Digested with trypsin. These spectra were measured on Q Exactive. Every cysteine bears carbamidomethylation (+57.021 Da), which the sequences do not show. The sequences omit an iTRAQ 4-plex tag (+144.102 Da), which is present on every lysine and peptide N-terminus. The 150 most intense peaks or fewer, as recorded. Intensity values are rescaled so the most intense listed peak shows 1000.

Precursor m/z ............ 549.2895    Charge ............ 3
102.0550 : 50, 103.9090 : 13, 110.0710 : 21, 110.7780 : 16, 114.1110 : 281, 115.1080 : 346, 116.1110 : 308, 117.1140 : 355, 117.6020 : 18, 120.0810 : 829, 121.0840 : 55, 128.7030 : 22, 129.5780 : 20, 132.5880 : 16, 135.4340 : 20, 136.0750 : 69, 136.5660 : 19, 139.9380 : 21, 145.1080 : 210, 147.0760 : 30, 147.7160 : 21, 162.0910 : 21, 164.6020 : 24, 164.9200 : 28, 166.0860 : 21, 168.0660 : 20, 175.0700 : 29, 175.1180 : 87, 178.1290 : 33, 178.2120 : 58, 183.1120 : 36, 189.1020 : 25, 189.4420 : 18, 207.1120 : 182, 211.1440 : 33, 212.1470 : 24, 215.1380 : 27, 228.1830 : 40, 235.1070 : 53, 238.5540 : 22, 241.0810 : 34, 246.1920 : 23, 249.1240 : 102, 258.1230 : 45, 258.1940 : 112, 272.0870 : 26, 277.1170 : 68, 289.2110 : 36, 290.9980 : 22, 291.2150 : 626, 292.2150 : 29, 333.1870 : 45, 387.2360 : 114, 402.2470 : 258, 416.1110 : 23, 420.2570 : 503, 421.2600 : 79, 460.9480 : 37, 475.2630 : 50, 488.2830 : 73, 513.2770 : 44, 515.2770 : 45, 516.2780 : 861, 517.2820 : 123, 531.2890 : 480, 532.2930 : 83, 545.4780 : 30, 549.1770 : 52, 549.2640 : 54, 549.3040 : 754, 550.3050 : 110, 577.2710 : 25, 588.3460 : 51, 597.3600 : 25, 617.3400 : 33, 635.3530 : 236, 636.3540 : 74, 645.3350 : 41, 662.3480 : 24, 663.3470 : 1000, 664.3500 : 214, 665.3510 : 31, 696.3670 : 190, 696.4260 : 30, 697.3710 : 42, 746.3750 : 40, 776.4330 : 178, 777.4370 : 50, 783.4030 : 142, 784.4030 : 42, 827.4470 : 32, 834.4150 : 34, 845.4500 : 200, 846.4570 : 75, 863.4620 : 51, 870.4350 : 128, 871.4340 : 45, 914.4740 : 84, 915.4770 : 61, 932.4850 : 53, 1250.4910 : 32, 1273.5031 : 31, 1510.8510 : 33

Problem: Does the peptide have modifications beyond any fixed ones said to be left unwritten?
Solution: Negative.

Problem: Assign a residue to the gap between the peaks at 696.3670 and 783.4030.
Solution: The two peaks differ by 87.0360; this matches serine (S), residue mass 87.0320.

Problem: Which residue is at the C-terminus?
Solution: K, lysine.

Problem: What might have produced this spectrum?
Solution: IEEFLSSFEEK
Confidence: 99%

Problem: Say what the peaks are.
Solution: 663.3470: b4, 516.2780: b3, 120.0810: imm F, 291.2150: y1, 420.2570: y2, 531.2890: y3-H2O, 117.1140: reporter ion, 115.1080: reporter ion, 116.1110: reporter ion, 114.1110: reporter ion, 402.2470: y2-H2O, 635.3530: a4, 664.3500: b4 iso1, 145.1080: tag ion, 845.4500: b6-H2O, 696.3670: y4, 207.1120: internal SF-CO, 776.4330: b5, 783.4030: y5, 870.4350: y6, 517.2820: b3 iso1, 387.2360: b2, 258.1940: b1, 249.1240: internal EF-CO, 532.2930: y3-H2O iso1, 421.2600: y2 iso1, 846.4570: b6-H2O iso1, 636.3540: a4 iso1, 488.2830: a3, 277.1170: internal EF, 121.0840: imm F iso1, 235.1070: internal SF, 932.4850: b7-H2O, 863.4620: b6, 102.0550: imm E, 777.4370: b5 iso1, 871.4340: y6 iso1, 697.3710: y4 iso1, 784.4030: y5 iso1, 645.3350: b4-H2O, 665.3510: b4 iso2, 147.0760: internal SS-CO, 175.0700: internal SS

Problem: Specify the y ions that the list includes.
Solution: y1, y2, y4, y5 and y6.